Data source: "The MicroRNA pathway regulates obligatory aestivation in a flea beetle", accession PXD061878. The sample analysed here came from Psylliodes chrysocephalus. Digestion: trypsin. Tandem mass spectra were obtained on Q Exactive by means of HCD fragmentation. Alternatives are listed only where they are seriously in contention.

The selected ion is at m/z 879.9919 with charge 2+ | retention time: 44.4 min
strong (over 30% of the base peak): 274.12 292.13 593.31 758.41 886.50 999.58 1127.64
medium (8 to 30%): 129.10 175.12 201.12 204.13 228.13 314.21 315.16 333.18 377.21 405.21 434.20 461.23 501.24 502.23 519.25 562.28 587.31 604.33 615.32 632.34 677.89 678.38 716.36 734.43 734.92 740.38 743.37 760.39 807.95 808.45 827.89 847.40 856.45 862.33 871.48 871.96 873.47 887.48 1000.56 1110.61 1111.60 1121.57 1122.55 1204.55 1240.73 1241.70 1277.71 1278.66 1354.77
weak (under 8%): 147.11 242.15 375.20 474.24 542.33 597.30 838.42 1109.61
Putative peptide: GSFLNIQLKPVTQEGK [99%]
Elemental formula: C79H131N21O24
Mass error: +0.9 ppm
Explained intensity: 72%
Bond coverage: 13 of 15
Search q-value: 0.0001
Order taken from the database: G1-S2, P10-V11
Assigned peaks:
y1+	147.11
y2+	204.13
y3+	333.18
y4+	461.23
y5+	562.28
y7+	758.41
y8+	886.50
y9+	999.58
y10+	1127.64
y11+	1240.73
y12+	1354.77
y12++	677.89
y13++	734.43
y14++	807.95
b3+	292.13
b4+	405.21
b5+	519.25
b6+	632.34
b7+	760.39
b8+	873.47
y1-H2O+	129.10
y3-H2O+	315.16
y7-H2O+	740.38
y10-H2O+	1109.61
y10-NH3+	1110.61
b3-H2O+	274.12
b5-H2O+	501.24
b5-NH3+	502.23
b6-NH3+	615.32
b7-NH3+	743.37
b8-NH3+	856.45
a4+	377.21
precursor-NH3++	871.48
int(VT)	201.12
int(LN)	228.13
int(IQ)	242.15
int(FLN)	375.20
y14++ isotope	808.45